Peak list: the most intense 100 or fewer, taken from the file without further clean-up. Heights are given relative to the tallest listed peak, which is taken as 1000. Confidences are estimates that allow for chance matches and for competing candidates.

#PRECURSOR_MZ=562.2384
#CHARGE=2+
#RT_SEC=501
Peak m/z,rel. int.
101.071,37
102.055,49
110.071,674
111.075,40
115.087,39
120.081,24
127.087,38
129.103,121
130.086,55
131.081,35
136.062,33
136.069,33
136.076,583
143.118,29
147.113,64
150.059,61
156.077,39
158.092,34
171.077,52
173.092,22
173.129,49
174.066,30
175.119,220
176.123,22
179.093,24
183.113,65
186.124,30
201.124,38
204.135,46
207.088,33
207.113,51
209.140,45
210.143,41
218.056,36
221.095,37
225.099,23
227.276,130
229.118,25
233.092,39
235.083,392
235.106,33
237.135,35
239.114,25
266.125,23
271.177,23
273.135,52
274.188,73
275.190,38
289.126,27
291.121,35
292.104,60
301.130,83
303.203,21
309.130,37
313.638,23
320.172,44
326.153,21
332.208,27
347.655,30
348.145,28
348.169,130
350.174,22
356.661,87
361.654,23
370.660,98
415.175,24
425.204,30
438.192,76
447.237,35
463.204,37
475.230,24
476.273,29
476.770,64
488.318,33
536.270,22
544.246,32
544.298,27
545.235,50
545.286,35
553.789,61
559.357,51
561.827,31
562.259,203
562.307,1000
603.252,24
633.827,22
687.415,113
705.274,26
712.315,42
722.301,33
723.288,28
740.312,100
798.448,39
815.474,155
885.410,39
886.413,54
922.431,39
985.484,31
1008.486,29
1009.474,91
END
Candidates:
  YNHSTHYAM (0.40)
Annotation:
110.071 → imm. H
111.075 → imm. H M+1
136.076 → imm. Y
150.059 → y1
221.095 → y2
361.654 → b6-H2O^2+
370.660 → b6^2+
415.175 → b3
463.204 → internal HSTH
603.252 → b5
712.315 → a6
722.301 → b6-H2O
723.288 → b6-NH3
740.312 → b6

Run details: Protein digestion was performed with trypsin. Which fragmentation method? HCD.